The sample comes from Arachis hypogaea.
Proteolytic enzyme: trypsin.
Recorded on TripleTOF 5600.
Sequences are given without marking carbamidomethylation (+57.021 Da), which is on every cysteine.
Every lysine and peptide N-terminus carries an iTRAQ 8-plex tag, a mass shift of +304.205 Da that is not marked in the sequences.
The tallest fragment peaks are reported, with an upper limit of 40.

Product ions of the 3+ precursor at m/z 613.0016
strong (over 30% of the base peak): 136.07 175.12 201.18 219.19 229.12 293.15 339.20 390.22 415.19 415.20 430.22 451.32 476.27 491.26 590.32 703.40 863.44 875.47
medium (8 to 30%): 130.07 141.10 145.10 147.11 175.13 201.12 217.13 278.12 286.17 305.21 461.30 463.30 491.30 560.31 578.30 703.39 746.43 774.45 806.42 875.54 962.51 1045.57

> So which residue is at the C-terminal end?
Arginine, written R.

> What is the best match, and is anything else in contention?
1. WSLN(deam)GVTALVTGGTR (95%)

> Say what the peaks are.
y4: 390.22
y5: 491.26
y6: 590.32
y7: 703.40
y8: 774.45
b1: 491.30
b4: 806.42
b6: 962.51
b2-H2O: 560.31
b7-H2O: 1045.57
a1: 463.30
intact tag: 305.21